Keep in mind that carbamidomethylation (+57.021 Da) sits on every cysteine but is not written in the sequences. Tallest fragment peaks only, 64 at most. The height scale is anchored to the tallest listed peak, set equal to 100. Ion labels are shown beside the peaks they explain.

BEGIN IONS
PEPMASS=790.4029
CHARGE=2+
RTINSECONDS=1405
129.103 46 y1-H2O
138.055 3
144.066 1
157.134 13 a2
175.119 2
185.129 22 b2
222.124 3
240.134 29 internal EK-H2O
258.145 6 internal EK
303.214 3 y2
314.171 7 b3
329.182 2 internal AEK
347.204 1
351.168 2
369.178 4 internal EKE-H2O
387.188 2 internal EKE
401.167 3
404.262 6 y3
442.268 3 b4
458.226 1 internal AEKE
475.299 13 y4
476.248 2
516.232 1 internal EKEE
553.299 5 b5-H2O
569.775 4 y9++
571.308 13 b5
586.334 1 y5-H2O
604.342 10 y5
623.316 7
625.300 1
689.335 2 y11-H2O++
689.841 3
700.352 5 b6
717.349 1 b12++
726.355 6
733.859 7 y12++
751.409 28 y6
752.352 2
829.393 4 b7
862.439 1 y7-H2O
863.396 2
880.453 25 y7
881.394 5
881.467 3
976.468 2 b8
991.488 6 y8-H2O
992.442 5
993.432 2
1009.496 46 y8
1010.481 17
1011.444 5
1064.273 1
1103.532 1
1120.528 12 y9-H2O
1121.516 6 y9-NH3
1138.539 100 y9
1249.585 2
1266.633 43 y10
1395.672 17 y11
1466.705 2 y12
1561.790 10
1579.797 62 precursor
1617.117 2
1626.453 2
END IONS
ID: LAEKEEEFEATRK [confident]
Modifications: none; Elemental formula: C68H110N18O25; Calculated monoisotopic mass: 1578.7890 Da; Bonds covered: 12 of 12; Stretches of unproven order: none

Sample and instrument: Biological source: Schistosoma mansoni. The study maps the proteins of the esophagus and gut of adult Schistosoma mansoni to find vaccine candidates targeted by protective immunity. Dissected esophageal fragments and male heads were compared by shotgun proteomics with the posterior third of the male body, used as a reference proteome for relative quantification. enzyme=trypsin.